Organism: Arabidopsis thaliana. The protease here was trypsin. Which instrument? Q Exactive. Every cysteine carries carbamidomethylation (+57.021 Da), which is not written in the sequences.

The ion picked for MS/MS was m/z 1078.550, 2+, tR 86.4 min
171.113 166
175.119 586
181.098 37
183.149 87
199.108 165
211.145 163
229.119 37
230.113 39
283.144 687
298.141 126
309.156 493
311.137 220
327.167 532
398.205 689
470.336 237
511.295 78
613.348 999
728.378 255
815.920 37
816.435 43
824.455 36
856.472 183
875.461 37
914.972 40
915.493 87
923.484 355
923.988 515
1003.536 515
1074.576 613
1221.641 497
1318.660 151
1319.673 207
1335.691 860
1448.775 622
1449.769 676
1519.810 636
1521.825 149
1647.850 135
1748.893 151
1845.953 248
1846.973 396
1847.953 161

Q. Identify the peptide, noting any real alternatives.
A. YFPTQALNFAFKDYFKR - very high

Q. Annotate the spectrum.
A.
ion	m/z
int PT-CO	171.113
y1	175.119
int PT-H2O	181.098
int PT	199.108
int TQ	230.113
a2	283.144
int PTQ-H2O	309.156
b2	311.137
int PTQ	327.167
int PTQA	398.205
y4	613.348
y5	728.378
y13-NH3^2+	815.920
y6	856.472
y15-NH3^2+	914.972
y15^2+	923.484
y15^2+ 13C	923.988
y7	1003.536
y8	1074.576
y9	1221.641
y10-NH3	1318.660
y10-NH3 13C	1319.673
y10	1335.691
y11	1448.775
y11 13C	1449.769
y12	1519.810
y13	1647.850
y14	1748.893
y15	1845.953

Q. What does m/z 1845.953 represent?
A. That's y15 at m/z 1845.953, in other words the last 15 residues (PTQALNFAFKDYFKR), charge 1+.